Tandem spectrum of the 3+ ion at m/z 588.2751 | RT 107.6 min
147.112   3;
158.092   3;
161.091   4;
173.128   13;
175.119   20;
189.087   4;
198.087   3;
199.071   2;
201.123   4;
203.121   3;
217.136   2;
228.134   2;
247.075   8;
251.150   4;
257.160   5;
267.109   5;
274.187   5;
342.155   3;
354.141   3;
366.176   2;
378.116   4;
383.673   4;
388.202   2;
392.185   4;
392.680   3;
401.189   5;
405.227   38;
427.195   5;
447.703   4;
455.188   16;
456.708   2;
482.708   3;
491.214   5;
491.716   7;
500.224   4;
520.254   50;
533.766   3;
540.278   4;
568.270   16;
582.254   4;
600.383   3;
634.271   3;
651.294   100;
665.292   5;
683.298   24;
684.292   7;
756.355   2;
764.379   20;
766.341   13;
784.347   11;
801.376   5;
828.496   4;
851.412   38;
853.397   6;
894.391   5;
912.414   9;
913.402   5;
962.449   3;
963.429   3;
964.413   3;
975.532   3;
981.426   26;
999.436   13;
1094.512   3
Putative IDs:
- TSEHIDTQSIMDMVR (confident, 99%)
Modified residues: none | Molecular formula: C71H119N21O27S2 | Calculated monoisotopic mass: 1761.8026 Da | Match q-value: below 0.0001
Interpreted peaks: [(158.092, "y1-NH3"), (161.091, "a2"), (173.128, "internal-SI-CO"), (175.119, "y1"), (189.087, "b2"), (201.123, "internal-SI"), (247.075, "internal-MD"), (251.150, "internal-HI"), (257.160, "y2-NH3"), (267.109, "internal-EH"), (274.187, "y2"), (342.155, "b6++"), (354.141, "internal-SEH"), (366.176, "internal-HID"), (378.116, "internal-MDM"), (383.673, "b7-H2O++"), (388.202, "y3-NH3"), (392.680, "b7++"), (405.227, "y3"), (427.195, "a4"), (447.703, "b8-H2O++"), (455.188, "b4"), (456.708, "b8++"), (491.214, "b9-H2O++"), (491.716, "b9-H2O++ isotope"), (500.224, "b9++"), (520.254, "y4"), (540.278, "a5"), (568.270, "b5"), (634.271, "y5-NH3"), (651.294, "y5"), (665.292, "b6-H2O"), (683.298, "b6"), (756.355, "a7"), (764.379, "y6"), (766.341, "b7-H2O"), (784.347, "b7"), (851.412, "y7"), (894.391, "b8-H2O"), (912.414, "b8"), (962.449, "y8-NH3"), (981.426, "b9-H2O"), (999.436, "b9"), (1094.512, "b10-H2O")]

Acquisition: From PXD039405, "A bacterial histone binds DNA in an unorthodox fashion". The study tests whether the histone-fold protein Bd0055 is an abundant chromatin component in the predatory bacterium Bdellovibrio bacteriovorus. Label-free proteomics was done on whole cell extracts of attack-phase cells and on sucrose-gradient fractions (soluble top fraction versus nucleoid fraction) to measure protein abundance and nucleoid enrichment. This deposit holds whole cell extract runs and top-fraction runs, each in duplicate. Conditions of this sample: organism: Bdellovibrio bacteriovorus; material: cells; extract: whole cell extract; method: Q Exactive, HCD, 120 min gradient. Proteins were cut into peptides with trypsin. The fragmentation method was HCD.